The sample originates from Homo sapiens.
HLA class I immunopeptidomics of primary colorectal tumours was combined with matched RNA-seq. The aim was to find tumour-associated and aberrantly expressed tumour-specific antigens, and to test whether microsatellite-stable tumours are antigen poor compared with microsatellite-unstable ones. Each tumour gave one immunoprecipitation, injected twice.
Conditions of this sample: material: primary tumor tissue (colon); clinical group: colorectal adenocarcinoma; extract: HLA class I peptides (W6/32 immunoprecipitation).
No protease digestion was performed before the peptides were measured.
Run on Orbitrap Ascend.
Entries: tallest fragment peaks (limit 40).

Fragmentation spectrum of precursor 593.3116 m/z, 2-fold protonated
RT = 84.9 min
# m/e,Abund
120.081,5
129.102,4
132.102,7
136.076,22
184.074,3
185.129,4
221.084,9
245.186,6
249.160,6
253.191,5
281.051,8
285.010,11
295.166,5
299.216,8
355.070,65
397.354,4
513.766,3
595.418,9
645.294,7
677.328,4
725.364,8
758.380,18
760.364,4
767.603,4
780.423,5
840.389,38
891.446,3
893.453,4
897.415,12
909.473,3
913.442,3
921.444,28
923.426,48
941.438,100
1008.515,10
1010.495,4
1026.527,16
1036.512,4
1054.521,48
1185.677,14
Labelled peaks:
132.10 y1
245.19 y2
909.47 y7
725.36 b5
840.39 b6
941.44 b7
1054.52 b8
923.43 b7-H2O
1036.51 b8-H2O
249.16 a2
913.44 a7
1026.53 a8
136.08 immonium Y
Proposed sequence: YLRYEDTLL
Assignment confidence: 99%
PTMs: none; Monoisotopic mass: 1184.6077 Da; Mass error: +0.8 ppm; Bond coverage: 5 of 8; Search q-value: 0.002; Source protein: Thioredoxin-interacting protein (TXNIP, Q9H3M7); Position in protein: 69-77; Organism: Homo sapiens; Residues the ladder does not order: Y1-L2, R3-E5